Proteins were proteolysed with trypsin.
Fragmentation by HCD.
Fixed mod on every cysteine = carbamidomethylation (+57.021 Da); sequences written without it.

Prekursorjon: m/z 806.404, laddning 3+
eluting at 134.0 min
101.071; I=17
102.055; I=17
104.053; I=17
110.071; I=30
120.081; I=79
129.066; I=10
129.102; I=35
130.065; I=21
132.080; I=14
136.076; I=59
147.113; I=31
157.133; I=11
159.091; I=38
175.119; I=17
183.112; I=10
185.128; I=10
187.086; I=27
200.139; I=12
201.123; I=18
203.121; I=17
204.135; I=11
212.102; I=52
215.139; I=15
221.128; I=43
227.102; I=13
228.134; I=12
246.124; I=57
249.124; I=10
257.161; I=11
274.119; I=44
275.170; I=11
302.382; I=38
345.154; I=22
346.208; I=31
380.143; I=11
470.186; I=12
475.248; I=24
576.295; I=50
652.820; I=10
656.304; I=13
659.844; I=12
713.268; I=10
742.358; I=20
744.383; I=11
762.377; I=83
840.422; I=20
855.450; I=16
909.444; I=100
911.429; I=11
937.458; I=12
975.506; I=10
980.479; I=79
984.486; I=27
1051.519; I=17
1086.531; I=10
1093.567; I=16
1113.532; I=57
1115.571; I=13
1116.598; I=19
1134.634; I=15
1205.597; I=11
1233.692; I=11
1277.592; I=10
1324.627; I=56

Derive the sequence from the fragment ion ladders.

Converting the precursor at m/z 806.404 (3+) to neutral mass gives 2416.190 Da.

y series read C-terminus first; origin at water plus a proton (19.018):
y1 147.113: +128.095 = K
y2 275.170: +128.057 = Q
y3 346.208: +71.038 = A
y4 475.248: +129.040 = E
y5 576.295: +101.047 = T
y6 762.377: +186.082 = W
y7 909.444: +147.067 = F
y8 980.479: +71.035 = A
y9 1093.567: +113.088 = L/I
Difference between MH+ and the last y ion: 1323.63 = an open gap

With a proton (1.007) as the starting point, the b ladder from the N-terminus reads:
b2 274.119: +273.112 = a mass that would fit C(+57.02) + L/I, or S + W
b3 345.154: +71.035 = A
b ion 742.358: +397.204 = an open gap
b ion 855.450: +113.092 = L/I
b ion 984.486: +129.036 = E
b ion 1113.532: +129.046 = E
b ion 1324.627: +211.095 = a mass that would fit N + P

Partial sequence: [273.112]A[397.204]LEE[211.095]LAFWTEAQK. I and L are not distinguished.

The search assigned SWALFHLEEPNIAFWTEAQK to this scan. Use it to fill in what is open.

The gap of 273.112 is SW, calculated 273.111.
The gap of 397.204 is LFH, calculated 397.211.
The gap of 211.095 is PN, calculated 211.096.
Whole peptide: calculated 2416.185 Da, measured 2416.190.

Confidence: 0.99
Identified fragments: [(909.444, "y7"), (762.377, "y6"), (980.479, "y8"), (120.081, "imm(F)"), (1113.532, "b9"), (246.124, "a2"), (1324.627, "b11"), (212.102, "internal PN"), (576.295, "y5"), (274.119, "b2"), (159.091, "imm(W)"), (129.102, "y1-H2O"), (147.113, "y1"), (346.208, "y3"), (110.071, "imm(H)"), (984.486, "b8"), (475.248, "y4"), (345.154, "b3"), (742.358, "b6"), (102.055, "imm(E)"), (101.071, "imm(Q)"), (855.450, "b7"), (1093.567, "y9"), (227.102, "internal EP"), (228.134, "internal NI"), (200.139, "internal NI-CO"), (470.186, "internal EEPN"), (157.133, "internal AL-CO"), (257.161, "y2-H2O"), (275.170, "y2"), (185.128, "internal AL")]